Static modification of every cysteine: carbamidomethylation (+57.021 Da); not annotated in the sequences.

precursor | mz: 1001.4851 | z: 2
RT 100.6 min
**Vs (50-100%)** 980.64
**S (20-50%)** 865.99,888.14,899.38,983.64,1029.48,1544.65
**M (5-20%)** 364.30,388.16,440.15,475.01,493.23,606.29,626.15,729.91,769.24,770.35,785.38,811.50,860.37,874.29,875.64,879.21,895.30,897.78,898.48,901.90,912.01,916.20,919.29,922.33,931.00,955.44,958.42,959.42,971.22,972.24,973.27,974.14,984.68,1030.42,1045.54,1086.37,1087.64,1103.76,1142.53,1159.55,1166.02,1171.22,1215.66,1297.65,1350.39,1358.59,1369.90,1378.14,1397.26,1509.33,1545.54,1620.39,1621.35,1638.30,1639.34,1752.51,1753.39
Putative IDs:
1. GITWGEDTLMEYLENPK[Label:13C(6)], 99%
Mods: a heavy SILAC label on K17 | Precursor mass error: +3.0 ppm | Bond coverage: 11 of 16 | Protein: Cytochrome c, somatic (Cycs, P62897) | Position in protein: 57-73
Assigned peaks:
364.30: y3
440.15: b4-H2O
493.23: y4
606.29: y5
626.15: b6-H2O
769.24: y6
770.35: y6 isotope
860.37: b8
865.99: y14 2+
898.48: y7
955.44: b9-H2O
973.27: b9
974.14: b9 isotope
1029.48: y8
1030.42: y8 isotope
1086.37: b10-H2O
1142.53: y9
1215.66: b11-H2O
1358.59: y11
1544.65: y13
1545.54: y13 isotope
1752.51: b15
1753.39: b15 isotope

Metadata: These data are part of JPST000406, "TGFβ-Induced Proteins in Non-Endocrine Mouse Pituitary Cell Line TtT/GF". This sample is of Mus musculus origin. Conditions of this sample: strain: TtT/GF; material: cultured cells; silac mix: vehicle (light) and SB431542 TGFβ receptor I inhibitor (heavy); fraction: fraction 2. Cleavage enzyme: trypsin. Spectra were acquired on LTQ Orbitrap. Fragments were measured at unit resolution, so match them within 0.5 m/z.